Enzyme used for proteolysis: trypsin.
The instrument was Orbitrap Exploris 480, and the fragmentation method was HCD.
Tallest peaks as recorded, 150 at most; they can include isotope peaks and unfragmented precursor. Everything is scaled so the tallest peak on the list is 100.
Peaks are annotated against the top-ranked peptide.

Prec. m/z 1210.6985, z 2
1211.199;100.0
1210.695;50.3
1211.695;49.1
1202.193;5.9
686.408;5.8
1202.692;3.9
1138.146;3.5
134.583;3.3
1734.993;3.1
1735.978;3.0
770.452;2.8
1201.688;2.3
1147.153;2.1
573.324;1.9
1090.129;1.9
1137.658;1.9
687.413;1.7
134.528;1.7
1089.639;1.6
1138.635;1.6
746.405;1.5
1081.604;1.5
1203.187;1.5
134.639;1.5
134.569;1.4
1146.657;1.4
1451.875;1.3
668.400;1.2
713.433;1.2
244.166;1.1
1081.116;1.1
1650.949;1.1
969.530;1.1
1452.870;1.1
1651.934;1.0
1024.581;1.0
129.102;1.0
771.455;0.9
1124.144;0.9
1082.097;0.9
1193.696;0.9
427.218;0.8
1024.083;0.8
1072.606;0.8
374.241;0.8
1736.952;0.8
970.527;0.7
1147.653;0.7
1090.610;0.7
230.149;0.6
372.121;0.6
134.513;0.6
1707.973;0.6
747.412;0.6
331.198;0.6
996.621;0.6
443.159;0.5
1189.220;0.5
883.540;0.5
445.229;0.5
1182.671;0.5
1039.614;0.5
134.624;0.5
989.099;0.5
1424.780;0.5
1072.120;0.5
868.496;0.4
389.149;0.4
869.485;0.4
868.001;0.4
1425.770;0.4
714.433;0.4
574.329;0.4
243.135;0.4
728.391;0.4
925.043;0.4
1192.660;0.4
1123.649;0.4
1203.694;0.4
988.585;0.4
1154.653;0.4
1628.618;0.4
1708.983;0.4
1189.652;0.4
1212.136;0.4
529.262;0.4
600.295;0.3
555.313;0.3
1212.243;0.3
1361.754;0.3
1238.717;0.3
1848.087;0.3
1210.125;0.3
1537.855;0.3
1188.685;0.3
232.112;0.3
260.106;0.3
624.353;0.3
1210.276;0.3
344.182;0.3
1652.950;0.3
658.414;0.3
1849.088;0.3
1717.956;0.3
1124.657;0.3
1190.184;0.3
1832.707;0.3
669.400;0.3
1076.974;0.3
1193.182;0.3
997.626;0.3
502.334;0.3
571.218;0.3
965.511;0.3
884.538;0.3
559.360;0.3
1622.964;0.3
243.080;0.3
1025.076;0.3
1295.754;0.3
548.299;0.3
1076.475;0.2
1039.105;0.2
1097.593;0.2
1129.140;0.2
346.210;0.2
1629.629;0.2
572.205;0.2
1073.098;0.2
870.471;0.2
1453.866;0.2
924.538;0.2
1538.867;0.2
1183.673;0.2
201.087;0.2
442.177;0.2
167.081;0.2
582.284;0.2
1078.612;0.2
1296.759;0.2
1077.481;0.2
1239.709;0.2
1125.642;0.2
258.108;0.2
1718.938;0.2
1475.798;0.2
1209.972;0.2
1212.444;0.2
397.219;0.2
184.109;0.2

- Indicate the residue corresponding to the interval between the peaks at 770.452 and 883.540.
  Taking the difference yields 113.088, in agreement with leucine or isoleucine (L/I), residue mass 113.084.

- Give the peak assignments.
  y3 = 374.241; y4 = 502.334; y5 = 559.360; y7 = 713.433; y8 = 770.452; y9 = 883.540; y10 = 996.621; y12 = 1182.671; y14 = 1451.875; y17 = 1734.993; y17²⁺ = 868.001; y18 = 1848.087; y18²⁺ = 924.538; y19²⁺ = 988.585; y20²⁺ = 1039.105; y21²⁺ = 1089.639; b2 = 243.135; b3 = 344.182; b4 = 445.229; b5 = 573.324; b6 = 686.408; b9 = 969.530; b10 = 1125.642; b11 = 1238.717; b12 = 1295.754; b13 = 1424.780; b14 = 1537.855; b15 = 1650.949; b16 = 1707.973; b20²⁺ = 1024.083; b21²⁺ = 1081.116; b22²⁺ = 1137.658; y1-H2O = 129.102; y17-NH3 = 1717.956; b4-H2O = 427.218; b5-H2O = 555.313; b6-H2O = 668.400; b21-H2O²⁺ = 1072.120; b21-NH3²⁺ = 1072.606; b22-NH3²⁺ = 1129.140; a6 = 658.414; p-H2O²⁺ = 1201.688; p-NH3²⁺ = 1202.193; p²⁺ = 1210.695; TK internal = 230.149; TTK internal = 331.198; b5 isotope = 574.329; b6-H2O isotope = 669.400; b6 isotope = 687.413; y7 isotope = 714.433; y8 isotope = 771.455; y17²⁺ isotope = 868.496; y9 isotope = 884.538; y18²⁺ isotope = 925.043; b9 isotope = 970.527; y10 isotope = 997.626; b20²⁺ isotope = 1024.581; b20²⁺ 2nd isotope = 1025.076; y20²⁺ isotope = 1039.614; b21-NH3²⁺ isotope = 1073.098; y12 isotope = 1183.673; p-NH3²⁺ isotope = 1202.692; p-NH3²⁺ 2nd isotope = 1203.187; p-NH3²⁺ 3rd isotope = 1203.694; p²⁺ isotope = 1211.199; p²⁺ 2nd isotope = 1211.695; b12 isotope = 1296.759; y14 isotope = 1452.870; y14 2nd isotope = 1453.866; b14 isotope = 1538.867; b16 isotope = 1708.983; y18 isotope = 1849.088

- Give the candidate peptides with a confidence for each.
  IETTKIPADRIGELIGPGGKNIK 0.99

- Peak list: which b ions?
  b2, b3, b4, b5, b6, b9, b10, b11, b12, b13, b14, b15, b16, b20, b21 and b22.

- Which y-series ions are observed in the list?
  y3, y4, y5, y7, y8, y9, y10, y12, y14, y17, y18, y19, y20 and y21.

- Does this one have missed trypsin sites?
  Missed after K5, R10 and K20; count 3.

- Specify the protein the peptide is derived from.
  Polyribonucleotide nucleotidyltransferase (pnp, B2UNA9), residues 561 to 583.